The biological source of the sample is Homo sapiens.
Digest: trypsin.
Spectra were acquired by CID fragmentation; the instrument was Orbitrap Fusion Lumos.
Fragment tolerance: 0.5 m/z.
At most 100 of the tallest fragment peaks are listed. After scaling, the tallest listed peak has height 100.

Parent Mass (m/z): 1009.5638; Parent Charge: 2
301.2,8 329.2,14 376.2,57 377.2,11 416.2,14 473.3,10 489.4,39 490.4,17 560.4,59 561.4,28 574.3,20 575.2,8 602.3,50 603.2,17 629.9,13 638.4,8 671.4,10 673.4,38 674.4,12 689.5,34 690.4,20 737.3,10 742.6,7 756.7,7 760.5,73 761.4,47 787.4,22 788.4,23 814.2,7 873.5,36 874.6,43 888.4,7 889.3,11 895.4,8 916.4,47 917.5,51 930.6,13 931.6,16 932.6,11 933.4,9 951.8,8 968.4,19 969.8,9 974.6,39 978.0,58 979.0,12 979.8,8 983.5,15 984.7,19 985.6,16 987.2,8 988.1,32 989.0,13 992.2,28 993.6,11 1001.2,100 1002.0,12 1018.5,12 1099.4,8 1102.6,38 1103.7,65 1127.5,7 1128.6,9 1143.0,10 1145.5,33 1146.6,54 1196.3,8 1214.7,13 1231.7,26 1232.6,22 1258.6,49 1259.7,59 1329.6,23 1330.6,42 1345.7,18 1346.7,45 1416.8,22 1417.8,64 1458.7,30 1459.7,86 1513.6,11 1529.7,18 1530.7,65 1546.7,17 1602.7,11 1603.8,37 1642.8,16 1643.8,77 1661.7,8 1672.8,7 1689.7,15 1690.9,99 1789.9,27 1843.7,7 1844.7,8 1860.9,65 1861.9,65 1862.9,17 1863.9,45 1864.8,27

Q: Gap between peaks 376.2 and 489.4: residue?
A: The observed gap, 113.2, agrees with the residue mass of leucine or isoleucine (L/I), 113.1.

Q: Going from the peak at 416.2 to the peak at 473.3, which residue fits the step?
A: The gap is 57.1, which matches glycine (G), residue mass 57.0.

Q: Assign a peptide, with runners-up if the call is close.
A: [TMT6plex]-VSGEANETQIAEALK[TMT6plex]
Posterior probability: 0.99

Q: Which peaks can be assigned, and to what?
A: 301.2 a1, 329.2 b1, 376.2 y1, 377.2 y1 M+1, 416.2 b2, 473.3 b3, 489.4 y2, 560.4 y3, 561.4 y3 M+1, 574.3 a4, 602.3 b4, 603.2 b4 M+1, 671.4 y4-H2O, 673.4 b5 or y10++, 689.5 y4, 742.6 y5-H2O, 760.5 y5, 761.4 y5 M+1, 787.4 b6, 873.5 y6, 888.4 a7, 916.4 b7, 984.7 y7-NH3, 1102.6 y8, 1127.5 b9-H2O, 1128.6 b9-NH3, 1145.5 b9, 1214.7 y9-NH3, 1231.7 y9, 1232.6 y9 M+1, 1258.6 b10, 1329.6 b11, 1345.7 y10, 1416.8 y11, 1458.7 b12, 1529.7 b13, 1602.7 y13, 1642.8 b14, 1672.8 y14-NH3

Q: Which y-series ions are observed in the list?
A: y1, y2, y3, y4, y5, y6, y8, y9, y10, y11 and y13.

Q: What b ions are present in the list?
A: b1, b2, b3, b4, b6, b7, b9, b10, b11, b12, b13 and b14.